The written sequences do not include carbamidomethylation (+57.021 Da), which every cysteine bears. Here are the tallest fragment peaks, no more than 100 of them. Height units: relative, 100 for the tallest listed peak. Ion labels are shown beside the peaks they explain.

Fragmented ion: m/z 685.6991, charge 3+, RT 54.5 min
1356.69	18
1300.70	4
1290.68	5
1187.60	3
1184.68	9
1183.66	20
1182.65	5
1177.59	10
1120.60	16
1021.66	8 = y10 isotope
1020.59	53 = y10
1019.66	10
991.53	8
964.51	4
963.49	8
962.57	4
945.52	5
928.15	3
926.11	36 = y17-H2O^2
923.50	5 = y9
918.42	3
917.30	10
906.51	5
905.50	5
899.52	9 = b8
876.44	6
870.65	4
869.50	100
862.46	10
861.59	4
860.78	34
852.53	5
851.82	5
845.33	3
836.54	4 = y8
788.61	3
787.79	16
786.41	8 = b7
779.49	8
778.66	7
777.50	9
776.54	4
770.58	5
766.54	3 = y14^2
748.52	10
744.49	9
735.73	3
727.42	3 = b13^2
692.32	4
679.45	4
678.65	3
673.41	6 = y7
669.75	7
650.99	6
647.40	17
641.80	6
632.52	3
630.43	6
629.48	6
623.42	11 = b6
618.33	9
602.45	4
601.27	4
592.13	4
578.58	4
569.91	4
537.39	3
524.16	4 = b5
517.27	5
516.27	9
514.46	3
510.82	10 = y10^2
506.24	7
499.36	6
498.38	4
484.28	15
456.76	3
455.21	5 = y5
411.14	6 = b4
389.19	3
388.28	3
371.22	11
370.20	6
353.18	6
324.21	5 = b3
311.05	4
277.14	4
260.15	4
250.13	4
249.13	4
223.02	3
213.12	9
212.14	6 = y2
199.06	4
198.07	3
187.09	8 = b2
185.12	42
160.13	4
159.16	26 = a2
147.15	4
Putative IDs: {"GEHSIVYLK(+8)PSYAFGSVGK(+8)": "almost certain"}
PTMs: a heavy SILAC label on K9 and a heavy SILAC label on K19
Theoretical neutral mass: 2054.0808 Da
Error: -2.6 ppm
Cleavages seen: 14 of 18
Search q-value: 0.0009
Protein's organism: Homo sapiens
Neutral mass: 2054.075 Da
Residues the ladder does not order: G1-E2, G15-V17, G18-K19

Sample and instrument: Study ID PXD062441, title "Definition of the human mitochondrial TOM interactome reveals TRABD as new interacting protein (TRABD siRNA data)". The sample was sourced from Homo sapiens. SILAC-labelled HEK293 Flp-In T-REx cells, siRNA knockdown for 72 h, equal lysate amounts mixed, urea lysis, reduction/alkylation, tryptic in-solution digestion; Vanquish Neo UHPLC coupled to Orbitrap Ascend Tribrid. Sample conditions: strain: HEK293 Flp-In T-REx; material: whole cell lysate; medium: SILAC DMEM high glucose with 10% dialyzed FBS; time: 72 h after siRNA transfection; silac mix: TRABD siRNA versus non-targeting siRNA. Proteins were digested with trypsin. Instrument used: Orbitrap Ascend. Fragmentation used: HCD. The fragment scans are low resolution (about ±0.5 m/z).